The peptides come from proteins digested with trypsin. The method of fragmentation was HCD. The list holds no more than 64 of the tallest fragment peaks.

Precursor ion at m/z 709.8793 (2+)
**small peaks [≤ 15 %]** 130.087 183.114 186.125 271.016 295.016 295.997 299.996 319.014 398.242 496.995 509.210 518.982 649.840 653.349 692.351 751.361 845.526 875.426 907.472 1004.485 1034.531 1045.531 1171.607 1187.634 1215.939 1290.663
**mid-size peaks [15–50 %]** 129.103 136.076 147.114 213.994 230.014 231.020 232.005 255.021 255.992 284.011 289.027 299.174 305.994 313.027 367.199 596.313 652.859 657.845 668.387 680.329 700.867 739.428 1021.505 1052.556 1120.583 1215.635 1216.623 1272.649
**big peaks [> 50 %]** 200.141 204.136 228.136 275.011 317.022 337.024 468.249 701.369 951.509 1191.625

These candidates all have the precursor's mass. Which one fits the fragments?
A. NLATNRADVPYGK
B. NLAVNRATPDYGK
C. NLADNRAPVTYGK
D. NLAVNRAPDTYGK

D
Totals of matched b and y ions: 12 for A, 19 for B, 14 for C and 21 for D.

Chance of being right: 99%
Fragment annotation: 951.509 [b9], 200.141 [a2], 204.136 [y2], 228.136 [b2], 1191.625 [y11], 468.249 [y4], 701.369 [p-NH3²⁺], 596.313 [y11²⁺], 1120.583 [y10], 1215.635 [b11], 299.174 [b3], 739.428 [b7], 1021.505 [y9], 680.329 [y6], 1052.556 [b10], 367.199 [y3], 129.103 [y1-H2O], 1272.649 [b12], 700.867 [p-H2O²⁺], 147.114 [y1], 668.387 [b6], 136.076 [immonium Y], 652.859 [y12²⁺], 186.125 [y2-H2O], 130.087 [y1-NH3], 751.361 [y7], 907.472 [y8], 1004.485 [y9-NH3], 398.242 [b4]